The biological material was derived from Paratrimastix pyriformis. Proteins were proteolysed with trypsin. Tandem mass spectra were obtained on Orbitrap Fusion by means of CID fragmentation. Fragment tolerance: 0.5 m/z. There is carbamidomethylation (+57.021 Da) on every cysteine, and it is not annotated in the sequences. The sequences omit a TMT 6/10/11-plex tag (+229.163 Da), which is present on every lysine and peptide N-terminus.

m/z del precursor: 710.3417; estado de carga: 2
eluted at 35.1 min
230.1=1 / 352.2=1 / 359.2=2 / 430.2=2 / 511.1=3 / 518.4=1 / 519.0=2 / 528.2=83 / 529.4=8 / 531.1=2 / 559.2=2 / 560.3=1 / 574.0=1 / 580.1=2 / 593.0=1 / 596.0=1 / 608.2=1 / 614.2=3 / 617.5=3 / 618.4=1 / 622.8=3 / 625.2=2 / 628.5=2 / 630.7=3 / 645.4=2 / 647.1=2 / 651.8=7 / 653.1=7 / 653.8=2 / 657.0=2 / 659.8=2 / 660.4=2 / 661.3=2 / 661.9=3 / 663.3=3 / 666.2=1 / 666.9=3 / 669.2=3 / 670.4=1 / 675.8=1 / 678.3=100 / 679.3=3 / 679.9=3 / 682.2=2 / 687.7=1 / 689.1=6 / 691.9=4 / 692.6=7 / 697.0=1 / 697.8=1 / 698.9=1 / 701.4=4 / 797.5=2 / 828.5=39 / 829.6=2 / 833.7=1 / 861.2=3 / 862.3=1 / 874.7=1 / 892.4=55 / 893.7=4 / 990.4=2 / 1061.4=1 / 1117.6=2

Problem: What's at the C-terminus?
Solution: Arginine, R.

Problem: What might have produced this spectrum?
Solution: EAEAM(+15.99)DPQQR (98%)

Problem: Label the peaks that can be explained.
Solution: 430.2 [b2], 511.1 [y4-17], 528.2 [y4], 529.4 [y4 13C], 559.2 [b3], 560.3 [b3 13C], 701.4 [p-18^2], 892.4 [b6], 1117.6 [b8]

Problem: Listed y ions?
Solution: y4.

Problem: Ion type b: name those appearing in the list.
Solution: b2, b3, b6 and b8.